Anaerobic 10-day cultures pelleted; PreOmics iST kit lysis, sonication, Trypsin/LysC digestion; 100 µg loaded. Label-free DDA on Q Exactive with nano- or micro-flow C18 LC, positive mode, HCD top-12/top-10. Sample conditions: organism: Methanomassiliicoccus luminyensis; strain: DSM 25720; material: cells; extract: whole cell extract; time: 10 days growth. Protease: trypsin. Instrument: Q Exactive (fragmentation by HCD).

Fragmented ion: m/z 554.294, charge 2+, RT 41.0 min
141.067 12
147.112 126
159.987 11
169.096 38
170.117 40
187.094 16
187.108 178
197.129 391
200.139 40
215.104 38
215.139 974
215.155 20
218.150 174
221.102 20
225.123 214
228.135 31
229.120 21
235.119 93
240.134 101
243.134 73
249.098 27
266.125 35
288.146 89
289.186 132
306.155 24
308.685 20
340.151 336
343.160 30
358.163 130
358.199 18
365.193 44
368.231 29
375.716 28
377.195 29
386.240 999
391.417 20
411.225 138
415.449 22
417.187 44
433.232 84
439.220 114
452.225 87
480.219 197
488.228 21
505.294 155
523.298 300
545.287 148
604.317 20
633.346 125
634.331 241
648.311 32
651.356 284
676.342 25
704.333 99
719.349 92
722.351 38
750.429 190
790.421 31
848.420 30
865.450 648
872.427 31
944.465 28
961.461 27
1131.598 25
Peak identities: y1 (147.112) | y2 (218.150) | y3 (289.186) | y4 (386.240) | y5 (523.298) | y6 (651.356) | y7 (750.429) | y7++ (375.716) | y8 (865.450) | y8++ (433.232) | b2 (243.134) | b3 (358.163) | b6 (722.351) | b9 (961.461) | y2-H2O (200.139) | y4-H2O (368.231) | y6-NH3 (634.331) | y8-NH3 (848.420) | b2-H2O (225.123) | b3-H2O (340.151) | b4-H2O (439.220) | b6-H2O (704.333) | b8-H2O (872.427) | a2 (215.139) | p-H2O++ (545.287) | internal-PA (169.096) | internal-DV-CO (187.108) | internal-DV (215.104) | internal-VQ (228.135) | internal-ID (229.120) | internal-HP (235.119) | internal-PAA (240.134) | internal-QH (266.125) | internal-HPA (306.155) | internal-DVQ (343.160) | internal-VQH (365.193) | internal-HPAA (377.195) | internal-DVQH (480.219)
Candidate peptides:
  EIDVQHPAAK	98%
Modified residues: none
Matched intensity: 81%
Backbone bonds with an ion: 8 of 9
Precursor neutral mass: 1106.573 Da